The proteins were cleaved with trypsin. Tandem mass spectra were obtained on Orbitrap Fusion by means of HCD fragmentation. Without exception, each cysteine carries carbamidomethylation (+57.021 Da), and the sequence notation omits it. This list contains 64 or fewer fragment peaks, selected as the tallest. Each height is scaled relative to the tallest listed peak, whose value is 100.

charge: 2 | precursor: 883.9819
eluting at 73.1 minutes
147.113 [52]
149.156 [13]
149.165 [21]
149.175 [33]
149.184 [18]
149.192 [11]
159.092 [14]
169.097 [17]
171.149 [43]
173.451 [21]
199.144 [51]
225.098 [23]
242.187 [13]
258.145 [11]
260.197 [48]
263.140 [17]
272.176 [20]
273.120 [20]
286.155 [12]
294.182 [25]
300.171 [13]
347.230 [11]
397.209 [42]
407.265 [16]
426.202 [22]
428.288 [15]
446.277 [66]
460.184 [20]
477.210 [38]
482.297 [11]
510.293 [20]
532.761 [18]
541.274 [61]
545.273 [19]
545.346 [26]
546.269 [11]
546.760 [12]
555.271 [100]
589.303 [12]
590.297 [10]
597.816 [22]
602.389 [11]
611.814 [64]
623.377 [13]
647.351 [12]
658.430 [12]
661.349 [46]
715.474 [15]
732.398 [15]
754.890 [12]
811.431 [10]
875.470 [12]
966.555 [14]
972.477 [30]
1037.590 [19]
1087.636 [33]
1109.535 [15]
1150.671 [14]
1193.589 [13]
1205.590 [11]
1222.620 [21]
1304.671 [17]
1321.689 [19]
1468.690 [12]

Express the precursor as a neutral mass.
Evaluating 2 × (m/z − 1.00728) gives 1765.949 Da.

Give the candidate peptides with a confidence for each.
KTGNSELANGHLVWLK
Assignment confidence: very strong
Other contenders: -

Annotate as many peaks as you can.
147.113 [y_1], 159.092 [imm(W)], 242.187 [y_2-H2O], 260.197 [y_2], 272.176 [int WL-CO], 273.120 [int TGN], 286.155 [int VW], 300.171 [int WL], 446.277 [y_3], 545.346 [y_4], 546.269 [b_11-H2O 2+], 546.760 [b_11-NH3 2+], 555.271 [b_11 2+], 611.814 [b_12 2+], 658.430 [y_5], 661.349 [b_13 2+], 875.470 [prec-NH3 2+], 966.555 [y_8], 972.477 [b_10], 1037.590 [y_9], 1109.535 [b_11], 1150.671 [y_10], 1205.590 [b_12-NH3], 1222.620 [b_12], 1304.671 [b_13-NH3], 1321.689 [b_13]